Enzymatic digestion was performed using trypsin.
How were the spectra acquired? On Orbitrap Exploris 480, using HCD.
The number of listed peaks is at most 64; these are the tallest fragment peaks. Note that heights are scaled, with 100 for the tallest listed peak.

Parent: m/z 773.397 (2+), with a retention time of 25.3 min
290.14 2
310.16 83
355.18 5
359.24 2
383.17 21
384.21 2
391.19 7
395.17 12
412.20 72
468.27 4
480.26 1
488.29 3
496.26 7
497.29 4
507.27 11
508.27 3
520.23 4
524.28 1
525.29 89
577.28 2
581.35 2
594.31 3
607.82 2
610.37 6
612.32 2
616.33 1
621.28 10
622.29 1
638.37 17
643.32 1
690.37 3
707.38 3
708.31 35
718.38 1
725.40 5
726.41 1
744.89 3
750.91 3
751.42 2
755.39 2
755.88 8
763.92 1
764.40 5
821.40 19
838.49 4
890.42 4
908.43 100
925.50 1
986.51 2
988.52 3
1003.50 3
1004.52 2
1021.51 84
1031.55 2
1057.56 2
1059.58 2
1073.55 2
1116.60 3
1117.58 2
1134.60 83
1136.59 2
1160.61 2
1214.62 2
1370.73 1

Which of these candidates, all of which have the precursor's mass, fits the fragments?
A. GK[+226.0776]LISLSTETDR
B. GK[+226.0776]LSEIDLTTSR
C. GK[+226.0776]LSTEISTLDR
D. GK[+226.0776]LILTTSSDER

A (GK[+226.0776]LISLSTETDR).

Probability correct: 0.90
Fragment matches:
* 290.14 = y2 +DR
* 391.19 = y3 +T
* 520.23 = y4 +E
* 621.28 = y5 +T
* 708.31 = y6 +S
* 821.40 = y7 +L
* 908.43 = y8 +S
* 1021.51 = y9 +I
* 1134.60 = y10 +L
* 744.89 = y11^2 +K[+226.0776]
* 412.20 = b2 +GK[+226.0776]
* 525.29 = b3 +L
* 638.37 = b4 +I
* 725.40 = b5 +S
* 838.49 = b6 +L
* 890.42 = y8-18
* 1003.50 = y9-18
* 1116.60 = y10-18
* 395.17 = b2-17
* 507.27 = b3-18
* 707.38 = b5-18
* 497.29 = a3
* 610.37 = a4
* 468.27 = K[+226.0776]L internal
* 581.35 = K[+226.0776]LI internal